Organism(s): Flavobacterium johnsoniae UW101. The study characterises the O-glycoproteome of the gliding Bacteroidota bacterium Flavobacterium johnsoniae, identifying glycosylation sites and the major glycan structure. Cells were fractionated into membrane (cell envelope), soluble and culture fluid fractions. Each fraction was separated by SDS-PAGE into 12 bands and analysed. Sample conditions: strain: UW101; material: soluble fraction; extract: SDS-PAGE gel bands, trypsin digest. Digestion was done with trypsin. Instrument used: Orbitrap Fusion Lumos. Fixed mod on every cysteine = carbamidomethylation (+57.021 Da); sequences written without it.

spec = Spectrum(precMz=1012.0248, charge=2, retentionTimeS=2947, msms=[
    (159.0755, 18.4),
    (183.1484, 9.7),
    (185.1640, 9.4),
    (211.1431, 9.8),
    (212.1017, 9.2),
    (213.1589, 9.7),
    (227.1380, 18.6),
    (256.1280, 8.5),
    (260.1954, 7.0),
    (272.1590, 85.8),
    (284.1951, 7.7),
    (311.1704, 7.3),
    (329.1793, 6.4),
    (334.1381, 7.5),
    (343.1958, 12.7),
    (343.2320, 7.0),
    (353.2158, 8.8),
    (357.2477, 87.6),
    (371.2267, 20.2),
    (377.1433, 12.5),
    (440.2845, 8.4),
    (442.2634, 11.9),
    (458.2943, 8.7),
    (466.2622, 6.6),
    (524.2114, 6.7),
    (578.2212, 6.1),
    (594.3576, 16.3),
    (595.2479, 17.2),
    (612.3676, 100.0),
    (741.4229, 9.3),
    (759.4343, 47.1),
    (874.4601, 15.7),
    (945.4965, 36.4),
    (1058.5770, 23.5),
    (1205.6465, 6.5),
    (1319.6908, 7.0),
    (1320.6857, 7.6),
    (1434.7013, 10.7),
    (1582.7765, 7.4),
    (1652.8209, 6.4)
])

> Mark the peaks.
260.1954 -> y2, 357.2477 -> y3, 458.2943 -> y4, 612.3676 -> y6, 759.4343 -> y7, 874.4601 -> y8, 945.4965 -> y9, 1058.5770 -> y10, 1205.6465 -> y11, 1319.6908 -> y12, 1652.8209 -> y15, 159.0755 -> b2, 272.1590 -> b3, 371.2267 -> b4, 442.2634 -> b5, 440.2845 -> y4-H2O, 594.3576 -> y6-H2O, 741.4229 -> y7-H2O, 353.2158 -> b4-H2O, 343.2320 -> a4, 183.1484 -> internal PL-CO, 185.1640 -> internal LV-CO, 211.1431 -> internal PL, 213.1589 -> internal LV, 256.1280 -> internal PGT, 284.1951 -> internal ALV, 334.1381 -> internal AFD, 377.1433 -> internal FDN, 466.2622 -> internal PGTPL, 524.2114 -> internal FDNF, 1320.6857 -> y12 isotope

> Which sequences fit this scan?
SALVAFDNFIADFPGTPLK (confident)

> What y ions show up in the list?
y2, y3, y4, y6, y7, y8, y9, y10, y11, y12 and y15.

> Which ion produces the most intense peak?
The peak at m/z 612.3676 is y6: the last 6 residues (PGTPLK), charge 1+.

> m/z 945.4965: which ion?
The peak at m/z 945.4965 is assigned to y9, which represents the last 9 residues (ADFPGTPLK), charge 1+.

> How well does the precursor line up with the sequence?
The m/z calculates to 1012.0304, so the error is -5.5 ppm.